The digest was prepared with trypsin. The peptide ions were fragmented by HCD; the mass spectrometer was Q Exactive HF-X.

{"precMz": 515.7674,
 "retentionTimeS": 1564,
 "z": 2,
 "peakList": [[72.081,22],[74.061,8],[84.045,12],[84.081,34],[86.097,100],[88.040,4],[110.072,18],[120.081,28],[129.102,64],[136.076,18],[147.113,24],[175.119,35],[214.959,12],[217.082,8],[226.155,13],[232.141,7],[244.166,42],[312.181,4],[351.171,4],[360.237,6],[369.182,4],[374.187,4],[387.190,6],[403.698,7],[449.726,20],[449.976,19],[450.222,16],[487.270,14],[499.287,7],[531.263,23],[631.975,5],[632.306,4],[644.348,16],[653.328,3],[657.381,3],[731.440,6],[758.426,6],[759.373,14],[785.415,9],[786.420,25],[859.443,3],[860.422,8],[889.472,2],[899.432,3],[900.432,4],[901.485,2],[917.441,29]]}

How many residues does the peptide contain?
The peptide has 9 residues.

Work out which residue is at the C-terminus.
R = arginine.

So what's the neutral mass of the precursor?
1029.520 Da = 2 × (m/z − 1.00728).

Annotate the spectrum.
| m/z | ion |
|---|---|
| 74.061 | imm. T |
| 84.045 | imm. Q-NH3 |
| 86.097 | imm. L/I |
| 88.040 | imm. D |
| 175.119 | y1 |
| 217.082 | internal-TD |
| 244.166 | a3 |
| 387.190 | b4 |
| 450.222 | y8-H2O++ |
| 531.263 | y4 |
| 644.348 | y5 |
| 759.373 | y6 |
| 860.422 | y7 |
| 899.432 | y8-H2O |
| 917.441 | y8 |

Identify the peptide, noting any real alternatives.
IGTDINQNR (confident, 99%)

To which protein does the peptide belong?
CWF19-like protein 2 (Cwf19l2, Q8BG79), residues 601 to 609.